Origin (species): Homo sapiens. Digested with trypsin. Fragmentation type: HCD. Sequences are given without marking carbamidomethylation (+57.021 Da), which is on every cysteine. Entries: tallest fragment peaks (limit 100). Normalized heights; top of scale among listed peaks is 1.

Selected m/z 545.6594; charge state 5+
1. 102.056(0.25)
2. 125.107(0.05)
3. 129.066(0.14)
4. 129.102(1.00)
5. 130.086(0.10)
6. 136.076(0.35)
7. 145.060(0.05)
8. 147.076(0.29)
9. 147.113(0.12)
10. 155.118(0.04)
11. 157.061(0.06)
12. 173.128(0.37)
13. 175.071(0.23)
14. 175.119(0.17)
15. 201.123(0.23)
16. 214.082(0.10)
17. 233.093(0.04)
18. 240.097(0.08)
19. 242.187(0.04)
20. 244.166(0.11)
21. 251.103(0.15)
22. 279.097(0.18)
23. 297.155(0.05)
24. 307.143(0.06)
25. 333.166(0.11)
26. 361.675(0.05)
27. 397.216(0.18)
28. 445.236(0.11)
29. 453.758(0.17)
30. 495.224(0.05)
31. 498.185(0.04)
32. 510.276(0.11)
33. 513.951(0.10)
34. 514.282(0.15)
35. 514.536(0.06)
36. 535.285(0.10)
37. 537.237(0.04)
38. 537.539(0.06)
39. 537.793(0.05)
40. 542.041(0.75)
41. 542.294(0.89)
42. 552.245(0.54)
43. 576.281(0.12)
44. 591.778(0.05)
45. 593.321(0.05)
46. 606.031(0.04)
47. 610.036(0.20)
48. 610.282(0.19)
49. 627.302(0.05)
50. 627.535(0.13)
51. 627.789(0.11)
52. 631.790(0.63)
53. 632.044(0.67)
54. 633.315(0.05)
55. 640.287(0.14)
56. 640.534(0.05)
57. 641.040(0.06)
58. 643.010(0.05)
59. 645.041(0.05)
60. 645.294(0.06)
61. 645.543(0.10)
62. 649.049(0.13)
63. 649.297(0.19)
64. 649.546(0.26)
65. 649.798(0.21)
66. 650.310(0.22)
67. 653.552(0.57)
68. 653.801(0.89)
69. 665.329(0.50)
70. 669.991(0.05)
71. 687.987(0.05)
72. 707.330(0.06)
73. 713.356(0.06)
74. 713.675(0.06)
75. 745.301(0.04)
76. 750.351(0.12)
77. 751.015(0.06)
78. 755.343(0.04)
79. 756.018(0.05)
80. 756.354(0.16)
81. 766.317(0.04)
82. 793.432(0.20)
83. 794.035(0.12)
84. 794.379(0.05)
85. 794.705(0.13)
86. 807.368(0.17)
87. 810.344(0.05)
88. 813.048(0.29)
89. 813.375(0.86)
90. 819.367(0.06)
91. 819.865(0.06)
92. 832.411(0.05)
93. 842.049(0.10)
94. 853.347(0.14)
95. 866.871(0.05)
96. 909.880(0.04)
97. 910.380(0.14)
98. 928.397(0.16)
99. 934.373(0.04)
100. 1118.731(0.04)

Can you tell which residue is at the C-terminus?
K = lysine.

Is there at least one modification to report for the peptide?
No modifications to list.

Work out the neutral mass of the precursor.
It comes to 2723.261 Da, via (m/z − 1.00728) × 5.

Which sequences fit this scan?
#1 LSSGNEENKKEEDNDEIKIGTSCK (confidence 99%)

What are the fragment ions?
y1-H2O (129.102), y5 (552.245), y6 (665.329), a2 (173.128), y21^3 (813.048), imm. E (102.056), b2 (201.123), y7 (793.432), y7^2 (397.216), y8^2 (453.758), y1 (147.113), y20^3 (794.035), y6^2 (333.166), y8-NH3^2 (445.236), y1-NH3 (130.086), y22^3 (842.049), y14^2 13C (819.865), y2 (307.143), y14^2 (819.367), y19^3 (756.018), y4 (495.224), y17^3 (669.991), b16^2 (909.880)

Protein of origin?
Cysteine and histidine-rich domain-containing protein 1 (CHORDC1, Q9UHD1), residues 135 to 158.

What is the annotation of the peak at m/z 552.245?
m/z 552.245, ion y5, the last 5 residues (GTSCK), charge 1+.

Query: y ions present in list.
y1, y2, y4, y5, y6, y7, y8, y14, y17, y19, y20, y21 and y22.